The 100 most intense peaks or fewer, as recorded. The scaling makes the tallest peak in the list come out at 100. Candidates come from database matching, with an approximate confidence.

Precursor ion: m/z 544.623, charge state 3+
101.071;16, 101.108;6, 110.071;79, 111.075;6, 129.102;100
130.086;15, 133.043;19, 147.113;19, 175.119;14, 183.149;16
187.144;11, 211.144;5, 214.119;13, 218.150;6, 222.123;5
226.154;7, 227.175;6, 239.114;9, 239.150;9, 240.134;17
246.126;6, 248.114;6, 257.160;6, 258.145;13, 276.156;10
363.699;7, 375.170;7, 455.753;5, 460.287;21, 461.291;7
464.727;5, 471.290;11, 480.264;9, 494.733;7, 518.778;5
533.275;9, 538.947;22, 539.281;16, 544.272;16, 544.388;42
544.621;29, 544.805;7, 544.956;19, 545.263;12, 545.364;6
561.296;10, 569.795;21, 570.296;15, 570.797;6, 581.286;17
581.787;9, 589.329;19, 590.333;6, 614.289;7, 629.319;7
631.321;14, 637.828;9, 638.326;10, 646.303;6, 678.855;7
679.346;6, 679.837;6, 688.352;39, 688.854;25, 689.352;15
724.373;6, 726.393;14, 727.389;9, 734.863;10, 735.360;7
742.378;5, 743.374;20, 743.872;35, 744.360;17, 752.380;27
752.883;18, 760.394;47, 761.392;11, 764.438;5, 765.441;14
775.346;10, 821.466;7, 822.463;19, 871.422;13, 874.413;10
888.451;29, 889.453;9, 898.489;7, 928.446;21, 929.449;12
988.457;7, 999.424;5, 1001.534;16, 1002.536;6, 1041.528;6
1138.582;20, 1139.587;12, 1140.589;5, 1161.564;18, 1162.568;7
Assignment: KQTLC(cam)LQAQREEK 0.99
Chemical formula: C67H118N22O23S
Share of listed intensity explained: 57%
Backbone bonds with an ion: 10 of 12
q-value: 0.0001
Taxon: Homo sapiens
Interpreted peaks: 147.113 (y1) | 276.156 (y2) | 561.296 (y4) | 760.394 (y6) | 888.451 (y7) | 1001.534 (y8) | 1161.564 (y9) | 581.286 (y9(2+)) | 637.828 (y10(2+)) | 688.352 (y11(2+)) | 752.380 (y12(2+)) | 257.160 (b2) | 471.290 (b4) | 631.321 (b5) | 678.855 (b11(2+)) | 743.374 (b12(2+)) | 129.102 (y1-H2O) | 130.086 (y1-NH3) | 258.145 (y2-H2O) | 742.378 (y6-H2O) | 871.422 (y7-NH3) | 629.319 (y10-NH3(2+)) | 679.346 (y11-H2O(2+)) | 679.837 (y11-NH3(2+)) | 743.872 (y12-NH3(2+)) | 239.150 (b2-H2O) | 240.134 (b2-NH3) | 614.289 (b5-NH3) | 726.393 (b6-H2O) | 363.699 (b6-H2O(2+)) | 734.863 (b12-NH3(2+)) | 101.108 (a1) | 538.947 (prec-NH3(3+)) | 544.621 (prec(3+)) | 375.170 (int TLC(cam)) | 101.071 (Imm-Q) | 133.043 (Imm-C(cam)) | 539.281 (prec-NH3(3+) iso1) | 544.956 (prec(3+) iso1) | 581.787 (y9(2+) iso1) | 638.326 (y10(2+) iso1) | 688.854 (y11(2+) iso1) | 689.352 (y11(2+) iso2) | 735.360 (b12-NH3(2+) iso1) | 752.883 (y12(2+) iso1) | 761.392 (y6 iso1) | 889.453 (y7 iso1) | 1002.536 (y8 iso1) | 1162.568 (y9 iso1)

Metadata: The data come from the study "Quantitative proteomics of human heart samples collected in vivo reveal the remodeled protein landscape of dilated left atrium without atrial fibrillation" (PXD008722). Biological source: Homo sapiens. The sample: material: right atrium biopsy; clinical group: mitral valve regurgitation; fraction: 2. Cleavage enzyme: trypsin. The instrument was Q Exactive, and the fragmentation method was HCD.